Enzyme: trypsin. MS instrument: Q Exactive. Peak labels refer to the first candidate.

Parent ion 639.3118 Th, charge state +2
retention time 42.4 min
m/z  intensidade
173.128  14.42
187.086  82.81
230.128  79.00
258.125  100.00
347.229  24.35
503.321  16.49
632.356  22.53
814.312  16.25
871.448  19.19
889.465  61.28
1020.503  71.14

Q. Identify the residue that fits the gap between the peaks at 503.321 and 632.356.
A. With a residue mass of 129.043, glutamate (E) matches the gap of 129.035.

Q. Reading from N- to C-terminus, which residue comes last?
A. Lysine (K)

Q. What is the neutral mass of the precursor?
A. It is 1276.609 Da, since (m/z − 1.00728) × 2 gives that value.

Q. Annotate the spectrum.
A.
230.128: a2
258.125: b2
347.229: y3
503.321: y5
632.356: y6
814.312: b7-H2O
871.448: y8-H2O
889.465: y8
1020.503: y9

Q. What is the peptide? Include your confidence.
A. {"AWMEQEGVTVK": 0.99}

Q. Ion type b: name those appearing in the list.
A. b2.